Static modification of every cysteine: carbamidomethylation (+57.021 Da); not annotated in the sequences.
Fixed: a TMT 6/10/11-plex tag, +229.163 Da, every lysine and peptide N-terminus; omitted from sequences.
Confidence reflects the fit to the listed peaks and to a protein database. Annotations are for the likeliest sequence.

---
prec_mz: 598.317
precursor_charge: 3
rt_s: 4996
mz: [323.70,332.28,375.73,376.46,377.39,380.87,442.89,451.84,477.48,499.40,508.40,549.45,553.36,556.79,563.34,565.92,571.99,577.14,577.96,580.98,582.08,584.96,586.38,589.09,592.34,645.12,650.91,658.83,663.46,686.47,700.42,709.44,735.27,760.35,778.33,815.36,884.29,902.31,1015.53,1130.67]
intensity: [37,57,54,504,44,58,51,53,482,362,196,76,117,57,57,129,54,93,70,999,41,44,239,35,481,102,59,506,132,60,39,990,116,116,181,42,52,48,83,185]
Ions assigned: 376.46 y1 | 477.48 y2 | 663.46 y3 | 332.28 y3++ | 778.33 y4 | 686.47 b4 | 815.36 b5 | 451.84 b6++ | 1015.53 b7 | 508.40 b7++ | 1130.67 b8 | 565.92 b8++ | 658.83 b9++ | 709.44 b10++ | 442.89 b6-H2O++ | 499.40 b7-H2O++ | 700.42 b10-H2O++ | 592.34 precursor-H2O+++ | 377.39 y1 isotope
Candidate: TPEEESIDWTK 99%
Modifications: only the fixed ones | Calculated mass: 1791.9296 Da | Intensity explained: 64% | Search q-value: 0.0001 | Source protein: Vesicular integral-membrane protein VIP36 (Lman2, Q9DBH5) | Observed mass: 1791.929 Da | Residues the ladder does not order: T1-E4

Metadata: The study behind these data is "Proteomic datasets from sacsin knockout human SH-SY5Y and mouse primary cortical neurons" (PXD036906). Taxon: Mus musculus. Digestion protease: trypsin. Fragmentation was carried out by CID. MS2 resolution: low (0.5 m/z tolerance).